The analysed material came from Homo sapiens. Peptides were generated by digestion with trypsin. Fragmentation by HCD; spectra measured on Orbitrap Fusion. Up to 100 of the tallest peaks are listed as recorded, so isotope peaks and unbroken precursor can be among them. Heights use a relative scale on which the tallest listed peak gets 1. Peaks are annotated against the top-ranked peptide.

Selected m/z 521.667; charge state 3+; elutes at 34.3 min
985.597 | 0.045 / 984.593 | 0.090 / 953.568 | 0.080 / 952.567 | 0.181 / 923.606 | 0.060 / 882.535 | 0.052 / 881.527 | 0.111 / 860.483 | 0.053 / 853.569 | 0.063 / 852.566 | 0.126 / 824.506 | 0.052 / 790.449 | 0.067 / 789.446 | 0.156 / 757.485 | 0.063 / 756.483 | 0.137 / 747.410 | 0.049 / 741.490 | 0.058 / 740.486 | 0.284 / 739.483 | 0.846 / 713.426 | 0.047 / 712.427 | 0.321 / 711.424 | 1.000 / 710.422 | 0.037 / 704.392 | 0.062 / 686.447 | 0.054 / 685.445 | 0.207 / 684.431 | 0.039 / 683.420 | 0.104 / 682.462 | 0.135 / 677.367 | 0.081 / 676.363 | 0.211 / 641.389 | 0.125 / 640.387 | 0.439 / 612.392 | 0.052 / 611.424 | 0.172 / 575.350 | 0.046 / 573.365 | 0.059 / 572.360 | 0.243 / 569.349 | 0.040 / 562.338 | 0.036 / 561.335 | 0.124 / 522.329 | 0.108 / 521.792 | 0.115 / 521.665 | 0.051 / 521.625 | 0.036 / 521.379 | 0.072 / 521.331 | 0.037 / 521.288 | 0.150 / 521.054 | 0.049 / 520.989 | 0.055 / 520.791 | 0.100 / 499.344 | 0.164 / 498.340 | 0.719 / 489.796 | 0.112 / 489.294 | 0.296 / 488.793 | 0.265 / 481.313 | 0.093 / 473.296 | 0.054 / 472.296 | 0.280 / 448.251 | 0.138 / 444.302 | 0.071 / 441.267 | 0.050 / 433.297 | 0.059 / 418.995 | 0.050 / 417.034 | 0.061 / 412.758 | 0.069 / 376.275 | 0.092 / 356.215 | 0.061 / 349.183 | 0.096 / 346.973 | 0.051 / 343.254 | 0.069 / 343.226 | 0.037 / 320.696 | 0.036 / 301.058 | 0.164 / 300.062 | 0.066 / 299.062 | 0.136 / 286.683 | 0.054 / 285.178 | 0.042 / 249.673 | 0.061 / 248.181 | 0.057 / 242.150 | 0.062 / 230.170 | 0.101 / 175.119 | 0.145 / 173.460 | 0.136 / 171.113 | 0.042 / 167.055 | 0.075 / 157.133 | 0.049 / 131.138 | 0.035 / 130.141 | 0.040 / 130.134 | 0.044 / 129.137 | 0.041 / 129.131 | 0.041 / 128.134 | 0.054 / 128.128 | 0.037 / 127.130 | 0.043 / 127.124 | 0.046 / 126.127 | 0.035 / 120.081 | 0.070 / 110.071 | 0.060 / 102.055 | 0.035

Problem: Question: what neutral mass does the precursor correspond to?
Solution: The value is 1561.979 Da, the product of (m/z − 1.00728) and 3.

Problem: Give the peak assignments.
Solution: y(1) = 175.119, y(4) = 498.340, y(4)++ = 249.673, y(5) = 611.424, y(6) = 682.462, y(7) = 739.483, y(8) = 852.566, y(9) = 923.606, b(1) = 343.254, b(2) = 472.296, b(3) = 569.349, b(4) = 640.387, b(5) = 711.424, b(6) = 824.506, b(7) = 881.527, b(8) = 952.567, y(4)-NH3 = 481.313, a(2) = 444.302, a(4) = 612.392, parent+++ = 521.665, int LG = 171.113, int ALG = 242.150, imm E = 102.055, intact tag = 230.170, reporter = 126.127, reporter = 127.124, reporter = 127.130, reporter = 128.128, reporter = 128.134, reporter = 129.131, reporter = 129.137, reporter = 130.134, reporter = 130.141, reporter = 131.138, b(2) iso1 = 473.296, y(4) iso1 = 499.344, b(4) iso1 = 641.389, b(5) iso1 = 712.427, b(5) iso2 = 713.426, y(7) iso1 = 740.486, y(7) iso2 = 741.490, y(8) iso1 = 853.569, b(7) iso1 = 882.535, b(8) iso1 = 953.568

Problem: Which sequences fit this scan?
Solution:
  [TMT6plex]-LEPAALGALPLLR - very strong

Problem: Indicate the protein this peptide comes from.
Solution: Leucine-rich repeat-containing protein 26 (LRRC26, Q2I0M4), residues 158 to 170.

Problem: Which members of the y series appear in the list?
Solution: y1, y4, y5, y6, y7, y8 and y9.

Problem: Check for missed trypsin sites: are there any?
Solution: None were missed.

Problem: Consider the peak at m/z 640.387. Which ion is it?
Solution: m/z 640.387 represents b(4), namely the first 4 residues (LEPA), charge 1+.